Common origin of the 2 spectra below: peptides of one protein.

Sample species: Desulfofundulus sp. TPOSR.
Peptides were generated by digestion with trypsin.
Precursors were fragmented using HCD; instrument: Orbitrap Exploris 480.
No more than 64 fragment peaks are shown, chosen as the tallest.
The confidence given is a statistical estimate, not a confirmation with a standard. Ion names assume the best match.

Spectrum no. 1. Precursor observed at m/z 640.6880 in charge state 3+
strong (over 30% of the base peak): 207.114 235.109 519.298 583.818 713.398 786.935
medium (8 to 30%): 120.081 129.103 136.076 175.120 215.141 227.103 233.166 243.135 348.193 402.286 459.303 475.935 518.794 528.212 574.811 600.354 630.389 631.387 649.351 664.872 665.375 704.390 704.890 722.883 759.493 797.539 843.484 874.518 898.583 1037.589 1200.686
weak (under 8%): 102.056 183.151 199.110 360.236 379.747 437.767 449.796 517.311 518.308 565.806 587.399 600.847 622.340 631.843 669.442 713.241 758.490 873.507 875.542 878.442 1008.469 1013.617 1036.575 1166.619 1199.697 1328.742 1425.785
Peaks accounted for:
* 360.24 = y3 +GRK
* 459.30 = y4 +V
* 587.40 = y5 +K
* 797.54 = y7 +PI
* 898.58 = y8 +T
* 449.80 = y8^2+
* 1013.62 = y9 +D
* 1199.70 = y10 +W
* 600.35 = y10^2+
* 1328.74 = y11 +E
* 664.87 = y11^2+
* 1425.79 = y12 +P
* 713.40 = y12^2+
* 786.94 = y13^2+ +F
* 843.48 = y14^2+ +L
* 235.11 = b2 +AY
* 348.19 = b3 +L
* 129.10 = y1-18
* 704.39 = y12-18^2+
* 704.89 = y12-17^2+
* 207.11 = a2
* 199.11 = internal TP
* 227.10 = internal PE
* 528.21 = internal PEWD
* 102.06 = imm E
* 120.08 = imm F
* 136.08 = imm Y
* 665.38 = y11^2+ iso1
Peptide: AYLFPEWDTPIKVGRK, 0.99

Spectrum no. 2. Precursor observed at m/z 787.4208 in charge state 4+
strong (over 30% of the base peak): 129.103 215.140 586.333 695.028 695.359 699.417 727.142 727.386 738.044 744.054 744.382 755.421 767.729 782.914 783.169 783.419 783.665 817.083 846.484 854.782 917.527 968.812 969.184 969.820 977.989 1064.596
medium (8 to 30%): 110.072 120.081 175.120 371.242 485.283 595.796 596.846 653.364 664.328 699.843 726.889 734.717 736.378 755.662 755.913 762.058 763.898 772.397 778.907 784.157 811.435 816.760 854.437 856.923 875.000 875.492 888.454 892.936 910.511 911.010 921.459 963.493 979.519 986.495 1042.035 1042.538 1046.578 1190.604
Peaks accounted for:
* 175.12 = y1 +R
* 371.24 = y3 +PV
* 485.28 = y4 +N
* 586.33 = y5 +T
* 699.42 = y6 +L
* 846.48 = y7 +F
* 917.53 = y8 +A
* 1064.60 = y9 +F
* 596.85 = y10^2+ +K
* 875.00 = y15^2+
* 910.51 = y16^2+ +A
* 726.89 = y25^4+
* 595.80 = b10^2+
* 664.33 = b11^2+ +H
* 699.84 = b12^2+ +A
* 763.90 = b13^2+ +K
* 892.94 = b15^2+ +EE
* 921.46 = b16^2+ +G
* 977.99 = b17^2+ +I
* 1042.04 = b18^2+ +K
* 695.03 = b18^3+
* 744.05 = b19^3+ +F
* 767.73 = b20^3+ +A
* 816.76 = b21^3+ +F
* 854.44 = b22^3+ +L
* 1046.58 = y9-18
* 215.14 = a2
* 782.91 = prec-18^4+
* 783.17 = prec-17^4+
* 110.07 = imm H
* 120.08 = imm F
* 695.36 = b18^3+ iso1
* 727.14 = y25^4+ iso1
* 727.39 = y25^4+ iso2
* 783.42 = prec-17^4+ iso1
* 783.67 = prec-17^4+ iso2
* 911.01 = y16^2+ iso1
* 1042.54 = b18^2+ iso1
Peptide: ELPARHEEVEHAKEEGIKFAFLTNPVR, 0.99

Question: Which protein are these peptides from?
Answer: Glutamate synthase (NADPH/NADH) small chain (SAMN02745219_02206, A0A1M6I5E3, Desulfofundulus thermosubterraneus).

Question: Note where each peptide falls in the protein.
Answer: AYLFPEWDTPIKVGRK (271-286), ELPARHEEVEHAKEEGIKFAFLTNPVR (321-347).

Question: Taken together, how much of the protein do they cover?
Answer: They cover 9% of the protein, 43 of its 469 residues.